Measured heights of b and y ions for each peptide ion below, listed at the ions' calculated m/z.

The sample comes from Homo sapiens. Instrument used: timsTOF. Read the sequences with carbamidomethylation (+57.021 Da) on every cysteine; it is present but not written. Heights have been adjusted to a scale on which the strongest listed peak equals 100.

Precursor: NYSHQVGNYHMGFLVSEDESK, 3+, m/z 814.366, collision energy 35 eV
478.214,31 y4
600.763,84 b10(2+)
607.257,37 y5
630.263,64 b5
666.283,58 b11(2+)
694.289,82 y6
694.794,72 b12(2+)
768.328,42 b13(2+)
793.357,96 y7
874.404,22 b15(2+)
906.417,100 y16(2+)
906.441,30 y8
1039.955,64 b18(2+)
1053.510,56 y9
1063.459,36 b9
1082.492,71 y19(2+)
1104.476,44 b19(2+)
1110.531,10 y10
1241.572,34 y11

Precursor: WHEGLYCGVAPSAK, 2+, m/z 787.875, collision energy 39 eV
324.146,37 b2
402.235,73 y4
453.188,100 b3
510.210,23 b4
623.294,48 b5
786.357,18 b6
789.392,21 y8
946.388,39 b7
1102.478,28 b9
1251.604,40 y12

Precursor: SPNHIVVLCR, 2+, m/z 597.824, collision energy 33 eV
299.135,19 b3
335.150,40 y2
436.194,20 b4
448.234,24 y3
547.302,51 y4
549.278,33 b5
646.370,100 y5
648.346,24 b6
747.415,6 b7
759.455,59 y6
860.499,20 b8
896.513,20 y7
1010.556,33 y8

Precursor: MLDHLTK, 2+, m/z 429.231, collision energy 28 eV
361.245,97 y3
498.303,83 y4
610.302,100 b5
613.330,14 y5
726.414,21 y6

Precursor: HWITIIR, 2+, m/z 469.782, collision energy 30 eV
288.203,46 y2
324.146,32 b2
502.335,46 y4
538.277,19 b4
615.419,100 y5
651.361,33 b5
764.445,34 b6
801.498,63 y6

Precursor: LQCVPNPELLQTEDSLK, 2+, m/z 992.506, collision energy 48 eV
347.229,37 y3
402.181,100 b3
501.249,52 b4
591.298,76 y5
692.346,37 y6
712.345,40 b6
820.405,58 y7
1483.764,35 y13

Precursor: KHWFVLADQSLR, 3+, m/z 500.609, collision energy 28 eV
266.161,54 b2
375.235,26 y3
401.725,82 y7(2+)
503.294,58 y4
599.309,62 b4
618.321,74 y5
689.358,30 y6
698.377,71 b5
802.442,78 y7
811.461,100 b6
882.498,30 b7
901.510,68 y8

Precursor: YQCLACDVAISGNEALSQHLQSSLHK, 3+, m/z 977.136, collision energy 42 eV
292.129,95 b2
452.160,52 b3
565.244,75 b4
571.320,70 y5
582.810,80 y10(2+)
636.281,73 b5
699.378,10 y6
812.462,54 y7
868.440,74 y16(2+)
960.500,68 y18(2+)
1010.035,100 y19(2+)
1147.563,84 y21(2+)